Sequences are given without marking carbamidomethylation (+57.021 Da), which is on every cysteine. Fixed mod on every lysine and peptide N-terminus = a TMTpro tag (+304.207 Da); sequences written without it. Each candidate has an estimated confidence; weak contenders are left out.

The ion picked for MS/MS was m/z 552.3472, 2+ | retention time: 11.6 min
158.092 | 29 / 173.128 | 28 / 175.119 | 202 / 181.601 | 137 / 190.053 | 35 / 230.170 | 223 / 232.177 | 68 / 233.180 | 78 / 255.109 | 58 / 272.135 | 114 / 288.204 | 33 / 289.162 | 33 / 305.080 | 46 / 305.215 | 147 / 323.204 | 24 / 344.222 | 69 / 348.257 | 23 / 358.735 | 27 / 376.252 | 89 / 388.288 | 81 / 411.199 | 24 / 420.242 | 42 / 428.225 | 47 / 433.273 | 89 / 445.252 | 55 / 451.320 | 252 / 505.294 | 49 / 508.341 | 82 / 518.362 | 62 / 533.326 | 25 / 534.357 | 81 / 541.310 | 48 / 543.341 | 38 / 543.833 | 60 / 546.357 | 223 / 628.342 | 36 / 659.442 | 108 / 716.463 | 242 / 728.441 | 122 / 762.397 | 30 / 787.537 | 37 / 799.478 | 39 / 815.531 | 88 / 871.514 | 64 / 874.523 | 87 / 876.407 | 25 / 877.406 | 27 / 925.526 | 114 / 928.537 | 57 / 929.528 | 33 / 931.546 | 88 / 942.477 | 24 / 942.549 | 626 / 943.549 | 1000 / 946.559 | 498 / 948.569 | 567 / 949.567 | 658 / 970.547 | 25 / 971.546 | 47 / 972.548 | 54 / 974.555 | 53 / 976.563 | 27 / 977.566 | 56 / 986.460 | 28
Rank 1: AGIIGVNR
How sure: 99%
Modified residues: only the fixed ones | Calculated monoisotopic mass: 1102.6783 Da | Precursor mass error: +1.4 ppm | Cleavages seen: 7 of 7 | Precursor neutral mass: 1102.680 Da | Termini: one end was not made by the enzyme | Order not shown by the fragments: none
Peak assignments:
158.092 | 29 y1-NH3+ / 173.128 | 28 none / 175.119 | 202 y1+ / 181.601 | 137 none / 190.053 | 35 none / 230.170 | 223 none / 232.177 | 68 none / 233.180 | 78 none / 255.109 | 58 none / 272.135 | 114 y2-NH3+ / 288.204 | 33 none / 289.162 | 33 y2+ / 305.080 | 46 none / 305.215 | 147 tag ion / 323.204 | 24 none / 344.222 | 69 none / 348.257 | 23 a1+ / 358.735 | 27 none / 376.252 | 89 b1+ / 388.288 | 81 none / 411.199 | 24 none / 420.242 | 42 none / 428.225 | 47 y4-NH3+ / 433.273 | 89 b2+ / 445.252 | 55 y4+ / 451.320 | 252 none / 505.294 | 49 none / 508.341 | 82 none / 518.362 | 62 a3+ / 533.326 | 25 none / 534.357 | 81 none / 541.310 | 48 y5-NH3+ / 543.341 | 38 precursor-H2O++ / 543.833 | 60 precursor-NH3++ / 546.357 | 223 b3+ / 628.342 | 36 none / 659.442 | 108 b4+ / 716.463 | 242 b5+ / 728.441 | 122 y7+ / 762.397 | 30 none / 787.537 | 37 a6+ / 799.478 | 39 none / 815.531 | 88 b6+ / 871.514 | 64 none / 874.523 | 87 none / 876.407 | 25 none / 877.406 | 27 none / 925.526 | 114 none / 928.537 | 57 none / 929.528 | 33 none / 931.546 | 88 none / 942.477 | 24 none / 942.549 | 626 none / 943.549 | 1000 none / 946.559 | 498 none / 948.569 | 567 none / 949.567 | 658 none / 970.547 | 25 none / 971.546 | 47 none / 972.548 | 54 none / 974.555 | 53 none / 976.563 | 27 none / 977.566 | 56 none / 986.460 | 28 none

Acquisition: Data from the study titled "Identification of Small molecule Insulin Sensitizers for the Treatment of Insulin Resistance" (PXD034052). The origin of the sample is Mus musculus. The sample: multiplex: pooled TMTpro-16plex channels of mixed experimental conditions. Proteins were proteolysed with trypsin. Run on Orbitrap Eclipse, fragmented with HCD.